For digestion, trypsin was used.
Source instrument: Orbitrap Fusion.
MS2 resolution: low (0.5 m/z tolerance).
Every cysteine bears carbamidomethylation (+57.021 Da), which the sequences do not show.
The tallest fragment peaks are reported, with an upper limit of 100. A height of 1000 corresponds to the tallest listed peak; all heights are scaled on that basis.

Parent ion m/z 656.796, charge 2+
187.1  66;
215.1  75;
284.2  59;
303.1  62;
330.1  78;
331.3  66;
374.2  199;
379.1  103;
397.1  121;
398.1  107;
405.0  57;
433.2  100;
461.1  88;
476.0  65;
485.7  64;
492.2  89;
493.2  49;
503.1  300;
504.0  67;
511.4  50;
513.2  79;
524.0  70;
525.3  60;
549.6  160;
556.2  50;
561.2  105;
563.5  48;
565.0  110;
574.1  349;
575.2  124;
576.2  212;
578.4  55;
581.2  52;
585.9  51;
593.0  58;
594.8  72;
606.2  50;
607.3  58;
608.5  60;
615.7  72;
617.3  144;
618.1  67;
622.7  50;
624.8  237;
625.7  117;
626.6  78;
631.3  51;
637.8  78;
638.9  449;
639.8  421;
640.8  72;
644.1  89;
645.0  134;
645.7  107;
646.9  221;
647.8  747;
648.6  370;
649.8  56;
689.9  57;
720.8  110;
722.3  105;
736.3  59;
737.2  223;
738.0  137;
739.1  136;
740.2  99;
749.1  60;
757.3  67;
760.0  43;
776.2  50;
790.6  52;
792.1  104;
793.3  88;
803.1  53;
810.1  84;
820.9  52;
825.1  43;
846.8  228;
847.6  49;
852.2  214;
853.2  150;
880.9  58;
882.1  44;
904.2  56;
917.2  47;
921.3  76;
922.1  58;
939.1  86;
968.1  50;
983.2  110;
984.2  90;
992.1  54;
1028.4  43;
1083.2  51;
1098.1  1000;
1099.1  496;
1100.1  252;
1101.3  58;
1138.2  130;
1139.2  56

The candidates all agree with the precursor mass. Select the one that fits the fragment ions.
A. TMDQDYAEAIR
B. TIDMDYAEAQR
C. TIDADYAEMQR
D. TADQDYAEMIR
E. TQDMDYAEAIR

B

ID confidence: near certain, 99%
Explained peaks: 187.1 is a2, 215.1 is b2, 303.1 is y2, 330.1 is b3, 374.2 is y3, 433.2 is a4, 461.1 is b4, 492.2 is y8²⁺, 503.1 is y4, 504.0 is y4 iso1, 549.6 is y9²⁺, 574.1 is y5, 575.2 is y5 iso1, 576.2 is b5, 647.8 is precursor-H2O²⁺, 737.2 is y6, 738.0 is y6 iso1, 792.1 is b7-H2O, 810.1 is b7, 852.2 is y7, 853.2 is y7 iso1, 921.3 is b8-H2O, 939.1 is b8, 983.2 is y8, 992.1 is b9-H2O, 1098.1 is y9, 1099.1 is y9 iso1, 1138.2 is b10, 1139.2 is b10 iso1